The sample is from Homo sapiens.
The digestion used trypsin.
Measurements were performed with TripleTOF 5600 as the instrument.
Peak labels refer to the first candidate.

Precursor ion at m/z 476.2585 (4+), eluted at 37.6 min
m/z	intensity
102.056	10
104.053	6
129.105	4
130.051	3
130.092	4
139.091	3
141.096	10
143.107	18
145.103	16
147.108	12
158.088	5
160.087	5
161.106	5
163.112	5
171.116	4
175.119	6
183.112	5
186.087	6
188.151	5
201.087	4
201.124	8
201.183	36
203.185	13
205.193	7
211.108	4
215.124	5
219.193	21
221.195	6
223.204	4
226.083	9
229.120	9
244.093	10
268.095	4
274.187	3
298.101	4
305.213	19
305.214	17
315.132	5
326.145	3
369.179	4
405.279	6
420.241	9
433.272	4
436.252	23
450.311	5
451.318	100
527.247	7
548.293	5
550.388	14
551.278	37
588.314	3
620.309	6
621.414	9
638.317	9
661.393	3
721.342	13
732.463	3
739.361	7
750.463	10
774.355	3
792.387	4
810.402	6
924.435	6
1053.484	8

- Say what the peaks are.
  y1+ 451.32, y2+ 550.39, y3+ 621.41, y4+ 750.46, b1+ 436.25, b2+ 551.28, b3+ 638.32, b4+ 739.36, b5+ 810.40, b6+ 924.44, b7+ 1053.48, y4-H2O+ 732.46, b3-H2O+ 620.31, b4-H2O+ 721.34, b5-H2O+ 792.39, int. AN 186.09, int. EA 201.09, int. EV-CO 201.12, int. EV-H2O 211.11, int. NE-H2O 226.08, int. EV 229.12, int. NE 244.09, int. ANE 315.13, imm. E 102.06, imm. M 104.05, tag ion 305.21

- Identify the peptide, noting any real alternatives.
  #1 [iTRAQ8plex]-MDSTANEVEAVK[iTRAQ8plex] | 99%